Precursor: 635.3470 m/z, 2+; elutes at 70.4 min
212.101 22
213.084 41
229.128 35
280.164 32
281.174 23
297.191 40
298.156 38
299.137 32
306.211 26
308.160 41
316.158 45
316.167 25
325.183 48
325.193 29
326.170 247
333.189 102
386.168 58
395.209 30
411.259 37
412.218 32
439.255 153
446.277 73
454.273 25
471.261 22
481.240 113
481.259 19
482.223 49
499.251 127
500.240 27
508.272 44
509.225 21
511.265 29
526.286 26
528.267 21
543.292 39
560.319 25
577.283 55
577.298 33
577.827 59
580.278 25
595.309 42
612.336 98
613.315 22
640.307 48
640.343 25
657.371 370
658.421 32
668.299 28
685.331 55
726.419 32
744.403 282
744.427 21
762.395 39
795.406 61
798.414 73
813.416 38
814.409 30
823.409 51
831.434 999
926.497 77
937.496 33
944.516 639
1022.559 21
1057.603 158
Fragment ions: 333.19 (y2 +WK); 446.28 (y3 +L); 560.32 (y4 +N); 657.37 (y5 +P); 744.40 (y6 +S); 831.43 (y7 +S); 944.52 (y8 +L); 1057.60 (y9 +L); 577.83 (y10²⁺ +P); 213.08 (b2 +DP); 326.17 (b3 +L); 439.26 (b4 +L); 526.29 (b5 +S); 613.32 (b6 +S); 937.50 (b9 +PNL); 316.17 (y2-NH3); 543.29 (y4-NH3); 640.34 (y5-NH3); 813.42 (y7-H2O); 814.41 (y7-NH3); 926.50 (y8-H2O); 308.16 (b3-H2O); 508.27 (b5-H2O); 595.31 (b6-H2O); 411.26 (a4); 212.10 (int. PN); 299.14 (int. SPN); 386.17 (int. SSPN); 412.22 (int. SPNL); 511.27 (int. PNLW)
Possible peptides:
1. DPLLSSPNLWK - near certain, 99%
Formula: C59H92N14O17 | Intensity explained: 72% | Precursor neutral mass: 1268.679 Da

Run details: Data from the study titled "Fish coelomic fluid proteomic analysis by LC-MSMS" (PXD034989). Digested with trypsin. Run on timsTOF Pro.